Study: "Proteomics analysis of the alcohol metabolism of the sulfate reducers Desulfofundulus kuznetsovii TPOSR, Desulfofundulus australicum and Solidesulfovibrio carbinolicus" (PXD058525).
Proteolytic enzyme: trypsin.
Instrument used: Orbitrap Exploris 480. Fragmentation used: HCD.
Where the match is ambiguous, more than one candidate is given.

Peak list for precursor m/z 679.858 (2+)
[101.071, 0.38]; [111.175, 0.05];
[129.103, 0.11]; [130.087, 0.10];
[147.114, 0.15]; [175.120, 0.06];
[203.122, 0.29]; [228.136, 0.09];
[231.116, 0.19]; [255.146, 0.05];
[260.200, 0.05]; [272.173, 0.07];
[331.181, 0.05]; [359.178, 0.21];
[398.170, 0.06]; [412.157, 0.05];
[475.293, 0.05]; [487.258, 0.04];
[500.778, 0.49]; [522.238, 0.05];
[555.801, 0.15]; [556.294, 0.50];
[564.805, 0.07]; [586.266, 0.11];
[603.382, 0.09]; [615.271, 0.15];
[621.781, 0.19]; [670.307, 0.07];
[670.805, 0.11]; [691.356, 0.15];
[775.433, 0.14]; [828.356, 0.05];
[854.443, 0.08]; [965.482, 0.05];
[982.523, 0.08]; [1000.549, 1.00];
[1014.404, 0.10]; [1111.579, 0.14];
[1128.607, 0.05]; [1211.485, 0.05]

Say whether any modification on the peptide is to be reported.
The answer is no.

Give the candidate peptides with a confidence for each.
1) MVQPQGDKGSAIK (very likely)

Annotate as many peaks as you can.
mz,ion
147.114,y(1)
260.200,y(2)
475.293,y(5)
603.382,y(6)
775.433,y(8)
1000.549,y(10)
500.778,y(10)^2
1128.607,y(11)
564.805,y(11)^2
231.116,b(2)
359.178,b(3)
129.103,y(1)-H2O
130.087,y(1)-NH3
982.523,y(10)-H2O
1111.579,y(11)-NH3
555.801,y(11)-H2O^2
556.294,y(11)-NH3^2
203.122,a(2)
331.181,a(3)
228.136,VQ internal
398.170,PQGD internal
101.071,immonium Q

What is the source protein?
Uncharacterized protein (C3Y92_00645, A0A4P6HGE7, Solidesulfovibrio carbinolicus), residues 149 to 161.

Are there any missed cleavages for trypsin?
The count is 1, after K8.

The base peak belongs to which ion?
The peak at m/z 1000.549 is the ion y(10), which here means the last 10 residues (PQGDKGSAIK), charge 1+.

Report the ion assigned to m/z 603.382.
It is y(6) at m/z 603.382: the last 6 residues (KGSAIK), charge 1+.